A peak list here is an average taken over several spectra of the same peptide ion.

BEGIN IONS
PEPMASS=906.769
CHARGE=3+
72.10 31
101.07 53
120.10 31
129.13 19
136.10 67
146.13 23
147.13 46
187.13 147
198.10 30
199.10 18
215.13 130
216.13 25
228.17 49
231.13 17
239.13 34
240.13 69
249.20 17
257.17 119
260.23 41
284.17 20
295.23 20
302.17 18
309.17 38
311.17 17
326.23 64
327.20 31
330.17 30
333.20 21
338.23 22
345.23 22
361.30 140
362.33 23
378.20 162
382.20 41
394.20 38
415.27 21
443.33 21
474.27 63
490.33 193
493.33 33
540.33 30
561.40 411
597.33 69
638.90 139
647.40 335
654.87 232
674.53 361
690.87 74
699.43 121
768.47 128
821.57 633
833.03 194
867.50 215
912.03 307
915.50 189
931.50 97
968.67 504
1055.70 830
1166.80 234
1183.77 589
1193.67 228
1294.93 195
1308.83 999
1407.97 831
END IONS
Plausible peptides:
1. DVYIAHESYDDVQQSFFLAETLK - secure
Elemental formula: C124H180N28O41 | Calculated monoisotopic mass: 2717.2861 Da | Explained intensity: 57% | Bond coverage: 16 of 22
Fragment assignments:
imm. V	72.10
imm. F	120.10
imm. Y	136.10
y1	147.13
a2	187.13
b2	215.13
y2	260.23
y3	361.30
y3 13C	362.33
b3	378.20
y4	490.33
y5	561.40
b10^2+	597.33
y11-18^2+	647.40
b11^2+	654.87
y6	674.53
b6	699.43
b13^2+	768.47
y7	821.57
b8	915.50
y8	968.67
y9	1055.70
y10	1183.77
b10	1193.67

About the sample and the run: The sample comes from Rattus norvegicus. Fragmented using CID. Fragment masses are of low resolution, good to about 0.5 m/z.